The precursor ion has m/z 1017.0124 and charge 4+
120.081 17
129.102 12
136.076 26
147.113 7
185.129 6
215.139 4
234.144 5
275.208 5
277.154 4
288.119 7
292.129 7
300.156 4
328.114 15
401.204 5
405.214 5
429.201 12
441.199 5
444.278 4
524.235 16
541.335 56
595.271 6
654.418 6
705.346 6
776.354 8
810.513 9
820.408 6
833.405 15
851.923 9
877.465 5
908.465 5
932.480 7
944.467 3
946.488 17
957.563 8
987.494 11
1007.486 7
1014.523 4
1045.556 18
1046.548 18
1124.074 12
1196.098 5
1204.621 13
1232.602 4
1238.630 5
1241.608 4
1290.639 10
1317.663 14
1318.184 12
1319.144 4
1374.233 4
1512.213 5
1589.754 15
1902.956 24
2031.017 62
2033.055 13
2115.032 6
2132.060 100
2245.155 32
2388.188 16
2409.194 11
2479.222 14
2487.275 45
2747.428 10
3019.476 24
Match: IADEIYQIVPDDLTAYITGASLINQDFAHSSEEGLKK [almost certain]
PTMs: none
Chemical formula: C181H282N44O62
Matched intensity: 55%
Backbone bonds with an ion: 19 of 36
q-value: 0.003
Protein's organism: Bacillus subtilis
Stretches of unproven order: I1-A2, I5-Y6, P10-Y16, N24-A28, S30-L35
What each peak is: 120.08 -> immonium F, 129.10 -> y1-H2O, 136.08 -> immonium Y, 147.11 -> y1, 185.13 -> b2, 215.14 -> LT internal, 275.21 -> y2, 277.15 -> IY internal, 292.13 -> YQ internal, 300.16 -> b3, 328.11 -> PDD internal, 401.20 -> a4, 405.21 -> IYQ internal, 429.20 -> b4, 441.20 -> PDDL internal, 705.35 -> b6, 833.41 -> b7, 851.92 -> y15^2+, 877.47 -> y8, 908.47 -> y16^2+, 946.49 -> b8, 987.49 -> y18^2+, 1014.52 -> y9, 1045.56 -> b9, 1196.10 -> y22-NH3^2+, 1589.75 -> y14, 1902.96 -> y17, 2031.02 -> y19, 2115.03 -> y20-NH3, 2132.06 -> y20, 2245.16 -> y21

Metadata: The sample was prepared from Bacillus subtilis subsp. subtilis str. 168. Sample conditions: strain: 168. Enzyme: trypsin. Which instrument? Q Exactive.